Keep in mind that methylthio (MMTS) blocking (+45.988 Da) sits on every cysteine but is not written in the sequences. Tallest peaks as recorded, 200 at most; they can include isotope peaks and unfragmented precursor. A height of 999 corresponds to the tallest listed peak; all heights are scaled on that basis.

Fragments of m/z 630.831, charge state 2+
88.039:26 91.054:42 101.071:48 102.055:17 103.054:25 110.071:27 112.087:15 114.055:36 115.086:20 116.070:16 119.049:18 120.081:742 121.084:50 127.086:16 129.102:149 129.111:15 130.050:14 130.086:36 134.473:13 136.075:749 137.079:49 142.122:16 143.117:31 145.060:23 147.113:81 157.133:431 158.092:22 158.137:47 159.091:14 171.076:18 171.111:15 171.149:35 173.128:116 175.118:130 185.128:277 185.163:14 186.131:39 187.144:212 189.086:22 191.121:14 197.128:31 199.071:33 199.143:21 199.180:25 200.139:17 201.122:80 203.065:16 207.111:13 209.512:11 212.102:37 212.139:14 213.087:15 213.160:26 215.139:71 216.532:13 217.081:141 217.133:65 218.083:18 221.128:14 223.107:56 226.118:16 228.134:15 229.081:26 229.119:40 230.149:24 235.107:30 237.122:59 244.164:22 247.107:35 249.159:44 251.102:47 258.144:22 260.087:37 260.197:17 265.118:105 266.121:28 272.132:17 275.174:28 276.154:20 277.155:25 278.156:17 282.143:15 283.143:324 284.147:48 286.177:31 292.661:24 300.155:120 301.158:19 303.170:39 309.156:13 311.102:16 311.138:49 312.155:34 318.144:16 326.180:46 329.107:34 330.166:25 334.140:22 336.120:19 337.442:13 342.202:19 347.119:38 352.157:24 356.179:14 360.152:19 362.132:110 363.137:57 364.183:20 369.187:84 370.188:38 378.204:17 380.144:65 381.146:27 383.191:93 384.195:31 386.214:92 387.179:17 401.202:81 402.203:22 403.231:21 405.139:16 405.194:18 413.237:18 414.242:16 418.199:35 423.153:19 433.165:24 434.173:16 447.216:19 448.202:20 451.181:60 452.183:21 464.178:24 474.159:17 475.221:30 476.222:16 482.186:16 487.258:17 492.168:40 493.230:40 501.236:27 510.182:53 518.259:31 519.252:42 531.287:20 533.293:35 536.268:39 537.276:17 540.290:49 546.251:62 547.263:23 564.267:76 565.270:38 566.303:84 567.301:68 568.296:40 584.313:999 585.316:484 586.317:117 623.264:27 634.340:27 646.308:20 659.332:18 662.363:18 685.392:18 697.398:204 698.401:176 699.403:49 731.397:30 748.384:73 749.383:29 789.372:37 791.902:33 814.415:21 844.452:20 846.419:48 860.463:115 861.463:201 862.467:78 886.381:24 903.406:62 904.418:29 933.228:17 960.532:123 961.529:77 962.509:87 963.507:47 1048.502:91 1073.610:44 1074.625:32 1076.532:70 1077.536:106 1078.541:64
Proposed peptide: ALDTYIPTPNR
Probability: 0.99
PTMs: none
Theoretical neutral mass: 1259.6510 Da
Bonds covered: 8 of 10
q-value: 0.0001
Order not fixed by the main ion series: A1-L2, P9-N10
Annotation:
- 88.04: imm D
- 112.09: imm R-NH3
- 136.08: imm Y
- 137.08: imm Y M+1
- 157.13: a(2)
- 158.09: y(1)-NH3
- 158.14: a(2) M+1
- 175.12: y(1)
- 185.13: b(2)
- 186.13: b(2) M+1
- 189.09: int. DT-CO
- 199.07: int. DT-H2O
- 201.12: int. LD-CO
- 212.10: int. PN
- 217.08: int. DT
- 218.08: int. DT M+1
- 229.12: int. LD
- 237.12: int. TY-CO
- 247.11: int. TY-H2O
- 249.16: int. YI-CO
- 265.12: int. TY
- 266.12: int. TY M+1
- 272.13: y(2)-NH3
- 277.16: int. YI
- 282.14: b(3)-H2O
- 292.66: y(5)^2
- 300.16: b(3)
- 301.16: b(3) M+1
- 312.16: int. LDT-H2O
- 330.17: int. LDT
- 362.13: int. DTY-H2O
- 363.14: int. DTY-H2O M+1
- 369.19: y(3)-NH3
- 370.19: y(3)-NH3 M+1
- 378.20: int. TYI
- 380.14: int. DTY
- 381.15: int. DTY M+1
- 383.19: b(4)-H2O
- 384.20: b(4)-H2O M+1
- 386.21: y(3)
- 401.20: b(4)
- 402.20: b(4) M+1
- 487.26: y(4)
- 493.23: int. LDTY
- 536.27: a(5)
- 537.28: a(5) M+1
- 546.25: b(5)-H2O
- 564.27: b(5)
- 565.27: b(5) M+1
- 566.30: y(5)-H2O
- 584.31: y(5)
- 585.32: y(5) M+1
- 586.32: y(5) M+2
- 697.40: y(6)
- 698.40: y(6) M+1
- 699.40: y(6) M+2
- 860.46: y(7)
- 1076.53: y(9)

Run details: Protein digestion was performed with trypsin. Spectra from Q Exactive.